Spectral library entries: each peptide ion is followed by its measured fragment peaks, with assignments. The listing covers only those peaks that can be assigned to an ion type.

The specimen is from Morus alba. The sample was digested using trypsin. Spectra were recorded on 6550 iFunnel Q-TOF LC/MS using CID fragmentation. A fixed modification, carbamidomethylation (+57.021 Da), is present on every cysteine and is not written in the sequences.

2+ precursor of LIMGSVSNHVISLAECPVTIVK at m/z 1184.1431
70.064 (0.586) (immonium P), 199.177 (0.288) (a2), 339.142 (0.507) (internal SNH), 415.238 (0.373) (b4)
460.309 (0.495) (y4), 484.254 (0.213) (b5-H2O), 502.262 (0.719) (b5), 601.338 (0.703) (b6)
656.426 (0.926) (y6), 776.415 (0.271) (b15 2+), 785.383 (0.216) (b8-NH3), 798.449 (0.393) (y7-H2O)
939.476 (0.453) (b9), 995.997 (0.508) (b19-H2O 2+), 1005.018 (0.292) (b19 2+), 1016.540 (0.888) (y9)
1038.544 (0.258) (b10), 1052.561 (0.400) (b20-H2O 2+), 1053.049 (0.732) (b20-NH3 2+), 1062.525 (0.545) (y20-NH3 2+)
1071.060 (1.000) (y20 2+), 1151.612 (0.437) (b11), 1216.641 (0.563) (y11), 1329.722 (0.896) (y12)
1422.768 (0.218) (b14)
P(correct): 99%

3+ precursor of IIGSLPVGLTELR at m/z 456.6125
70.065 (0.715) (immonium P), 72.080 (0.643) (immonium V), 86.096 (1.000) (immonium L/I), 102.054 (0.051) (immonium E)
145.059 (0.119) (internal GS), 199.180 (0.315) (a2), 227.174 (0.137) (b2), 288.199 (0.092) (y2)
307.184 (0.046) (y5-H2O 2+), 316.190 (0.177) (y5 2+), 353.218 (0.167) (b4-H2O), 417.242 (0.115) (y3)
433.752 (0.078) (y8-H2O 2+), 442.761 (0.283) (y8 2+), 466.296 (0.143) (b5-H2O), 484.311 (0.322) (b5)
518.291 (0.532) (y4), 631.380 (0.076) (y5), 688.397 (0.586) (y6), 737.459 (0.141) (b8)
787.459 (0.098) (y7), 884.513 (0.126) (y8)
P(correct): 99%

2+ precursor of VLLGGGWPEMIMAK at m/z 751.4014
72.079 (0.519) (immonium V), 84.079 (0.537) (immonium K-NH3), 86.094 (0.632) (immonium L/I), 185.164 (0.247) (a2)
213.161 (0.744) (b2), 218.149 (1.000) (y2), 326.243 (0.350) (b3), 349.186 (0.603) (y3)
383.260 (0.282) (b4), 471.225 (0.436) (internal PEMI), 497.300 (0.307) (b6), 645.320 (0.931) (y12 2+)
673.294 (0.210) (internal PEMIMA), 683.375 (0.468) (b7), 742.899 (0.207) (prec-NH3 2+), 819.414 (0.950) (y7)
1005.475 (0.284) (y8), 1040.512 (0.236) (b10), 1176.546 (0.304) (y11)
P(correct): 99%

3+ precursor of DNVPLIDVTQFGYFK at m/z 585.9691
70.065 (0.231) (immonium P), 72.080 (1.000) (immonium V), 74.059 (0.304) (y1 2+), 86.096 (0.847) (immonium L/I)
88.038 (0.188) (a1), 120.080 (0.185) (immonium F), 130.087 (0.108) (y1-NH3), 136.074 (0.098) (immonium Y)
147.110 (0.195) (y1), 202.082 (0.247) (a2), 213.047 (0.113) (b2-NH3), 230.078 (0.863) (b2)
294.176 (0.271) (y2), 301.147 (0.096) (a3), 311.134 (0.083) (b3-H2O), 329.144 (0.653) (b3)
331.171 (0.204) (y5 2+), 439.253 (0.544) (internal PLID), 445.719 (0.279) (y7 2+), 514.269 (0.135) (y4)
539.279 (0.105) (b5), 661.332 (0.297) (y5), 705.878 (0.120) (y12-NH3 2+), 714.387 (0.209) (y12 2+)
767.389 (0.158) (b7), 789.385 (0.332) (y6), 866.441 (0.115) (b8), 890.437 (0.361) (y7)
989.498 (0.110) (y8), 1104.528 (0.149) (y9)
P(correct): 99%